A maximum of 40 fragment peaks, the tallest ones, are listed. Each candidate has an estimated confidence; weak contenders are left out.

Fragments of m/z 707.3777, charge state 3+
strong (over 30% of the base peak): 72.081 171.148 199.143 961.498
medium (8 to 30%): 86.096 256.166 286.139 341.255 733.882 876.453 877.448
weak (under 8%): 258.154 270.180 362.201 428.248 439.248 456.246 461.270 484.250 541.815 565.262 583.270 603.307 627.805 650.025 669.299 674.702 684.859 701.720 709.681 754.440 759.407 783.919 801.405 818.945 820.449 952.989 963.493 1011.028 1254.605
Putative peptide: VVGIDAVVLSTQHNPEVSQK
Estimated probability: 99%
Elemental formula: C92H154N26O31 | Share of listed intensity explained: 74% | Cleavages seen: 10 of 19 | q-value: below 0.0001 | Organism: Pseudomonas putida | Observed mass: 2119.111 Da
Marked peaks: 171.148 a2; 72.081 V immonium; 199.143 b2; 961.498 y18 2+; 256.166 b3; 876.453 y16 2+; 86.096 L/I immonium; 286.139 int(GID); 733.882 y13 2+; 952.989 y18-NH3 2+; 1011.028 y19 2+; 818.945 y15 2+; 270.180 int(VGI); 461.270 y4; 1254.605 y11; 362.201 y3; 627.805 y11 2+; 801.405 y7

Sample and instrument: Biological source: Pseudomonas putida KT2440. The peptides come from proteins digested with trypsin. For these measurements the instrument was 6550 iFunnel Q-TOF LC/MS.